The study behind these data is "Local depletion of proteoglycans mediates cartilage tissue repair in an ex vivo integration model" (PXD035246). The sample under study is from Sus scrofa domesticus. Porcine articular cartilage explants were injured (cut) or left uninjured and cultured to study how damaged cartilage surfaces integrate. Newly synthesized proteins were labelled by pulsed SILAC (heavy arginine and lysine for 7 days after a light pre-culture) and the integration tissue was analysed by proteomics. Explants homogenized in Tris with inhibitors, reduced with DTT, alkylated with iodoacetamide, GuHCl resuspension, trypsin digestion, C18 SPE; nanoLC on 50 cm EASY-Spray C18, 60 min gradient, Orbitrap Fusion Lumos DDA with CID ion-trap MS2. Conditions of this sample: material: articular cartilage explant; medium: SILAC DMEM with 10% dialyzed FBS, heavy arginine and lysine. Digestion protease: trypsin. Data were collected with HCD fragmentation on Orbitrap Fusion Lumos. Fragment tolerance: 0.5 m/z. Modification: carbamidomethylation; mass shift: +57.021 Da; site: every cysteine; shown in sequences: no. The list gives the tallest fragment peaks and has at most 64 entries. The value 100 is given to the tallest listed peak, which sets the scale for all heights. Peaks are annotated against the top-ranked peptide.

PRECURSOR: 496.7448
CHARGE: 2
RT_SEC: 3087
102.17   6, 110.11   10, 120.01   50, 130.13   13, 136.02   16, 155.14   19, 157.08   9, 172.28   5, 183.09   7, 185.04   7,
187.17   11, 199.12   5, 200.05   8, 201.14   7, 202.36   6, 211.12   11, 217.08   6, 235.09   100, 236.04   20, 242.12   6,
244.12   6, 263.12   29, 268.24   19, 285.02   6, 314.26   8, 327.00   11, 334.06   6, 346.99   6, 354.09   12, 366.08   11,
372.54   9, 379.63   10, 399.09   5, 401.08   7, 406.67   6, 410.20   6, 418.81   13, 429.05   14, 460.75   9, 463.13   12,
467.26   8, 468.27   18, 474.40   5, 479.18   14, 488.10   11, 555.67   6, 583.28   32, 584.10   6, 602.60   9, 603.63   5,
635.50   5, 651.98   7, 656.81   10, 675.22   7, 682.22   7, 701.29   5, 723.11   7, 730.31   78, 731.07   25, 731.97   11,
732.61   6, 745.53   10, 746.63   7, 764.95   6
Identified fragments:
- y1 +K(+8), 155.14
- y2 +I, 268.24
- y4 +AE, 468.27
- y5 +D, 583.28
- y6 +F, 730.31
- b2 +DF, 263.12
- b3 +F, 410.20
- a2, 235.09
- Imm-F, 120.01
- y5 M+1, 584.10
Best hit: DFFDAEIK(+8), 0.95
PTMs: a heavy SILAC label on K8
Molecular formula: C40[13C]6H65N7[15N]2O15
Calculated monoisotopic mass: 991.4742 Da
Explained intensity: 43%
Bond coverage: 5 of 7
Neutral mass: 991.475 Da
Order not shown by the fragments: D1-F2, A5-E6